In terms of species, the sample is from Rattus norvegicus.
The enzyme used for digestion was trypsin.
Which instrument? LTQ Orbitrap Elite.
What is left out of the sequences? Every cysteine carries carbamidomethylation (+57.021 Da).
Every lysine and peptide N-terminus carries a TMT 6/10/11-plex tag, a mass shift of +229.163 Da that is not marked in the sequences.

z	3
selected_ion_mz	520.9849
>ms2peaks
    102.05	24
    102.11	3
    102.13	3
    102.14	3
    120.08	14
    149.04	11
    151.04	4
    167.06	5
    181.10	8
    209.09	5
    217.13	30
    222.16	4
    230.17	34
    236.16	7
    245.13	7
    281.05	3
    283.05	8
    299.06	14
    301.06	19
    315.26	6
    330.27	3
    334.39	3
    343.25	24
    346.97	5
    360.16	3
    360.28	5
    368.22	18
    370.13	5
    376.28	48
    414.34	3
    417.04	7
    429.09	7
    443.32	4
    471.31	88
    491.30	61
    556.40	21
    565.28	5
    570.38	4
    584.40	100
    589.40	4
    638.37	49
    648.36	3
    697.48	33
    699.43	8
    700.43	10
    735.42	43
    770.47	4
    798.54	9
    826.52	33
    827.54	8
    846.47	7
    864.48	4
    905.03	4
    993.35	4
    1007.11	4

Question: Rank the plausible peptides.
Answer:
- LQLLEPFDK [99%]

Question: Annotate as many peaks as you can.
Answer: 102.05 = imm E, 120.08 = imm F, 217.13 = PF-28 internal, 230.17 = tag ion, 245.13 = PF internal, 315.26 = a1, 343.25 = b1, 360.16 = PFD internal, 368.22 = y4^2, 376.28 = y1, 443.32 = a2, 471.31 = b2, 491.30 = y2, 556.40 = a3, 584.40 = b3, 638.37 = y3, 697.48 = b4, 735.42 = y4, 826.52 = b5